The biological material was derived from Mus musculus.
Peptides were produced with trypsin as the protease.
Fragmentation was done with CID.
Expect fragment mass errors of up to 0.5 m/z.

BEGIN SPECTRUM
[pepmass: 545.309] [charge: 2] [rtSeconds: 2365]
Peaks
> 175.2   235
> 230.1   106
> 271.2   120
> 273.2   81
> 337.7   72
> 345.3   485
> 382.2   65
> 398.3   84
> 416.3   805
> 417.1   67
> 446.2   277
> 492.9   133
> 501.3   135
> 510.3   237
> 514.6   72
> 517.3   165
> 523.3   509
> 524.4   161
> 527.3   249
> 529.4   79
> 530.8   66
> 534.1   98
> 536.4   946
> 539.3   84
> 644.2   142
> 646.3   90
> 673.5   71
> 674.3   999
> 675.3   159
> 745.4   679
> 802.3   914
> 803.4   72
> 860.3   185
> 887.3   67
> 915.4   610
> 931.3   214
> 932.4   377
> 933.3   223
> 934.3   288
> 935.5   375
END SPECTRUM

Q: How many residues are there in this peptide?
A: Peptide length = 7 residues.

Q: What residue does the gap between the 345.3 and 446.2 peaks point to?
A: The spacing of 100.9 matches threonine (T), whose residue mass is 101.0.

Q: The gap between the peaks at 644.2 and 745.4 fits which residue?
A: Subtraction gives 101.2, which matches the residue mass of threonine (T) (101.0).

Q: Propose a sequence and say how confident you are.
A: (tmt)-DTVEQLR
Estimated confidence: confident, 98%

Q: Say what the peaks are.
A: 674.3 b(4), 536.4 prec-H2O++, 802.3 b(5), 416.3 y(3), 745.4 y(6), 915.4 b(6), 345.3 b(1), 446.2 b(2), 527.3 b(3)-H2O or y(4)-H2O, 175.2 y(1), 517.3 a(3), 675.3 b(4) 13C, 644.2 y(5), 271.2 y(2)-NH3, 646.3 a(4), 398.3 y(3)-H2O, 273.2 y(4)++, 803.4 b(5) 13C, 417.1 y(3) 13C

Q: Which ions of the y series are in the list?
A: y1, y3, y4, y5 and y6.

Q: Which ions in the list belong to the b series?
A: b1, b2, b4, b5 and b6.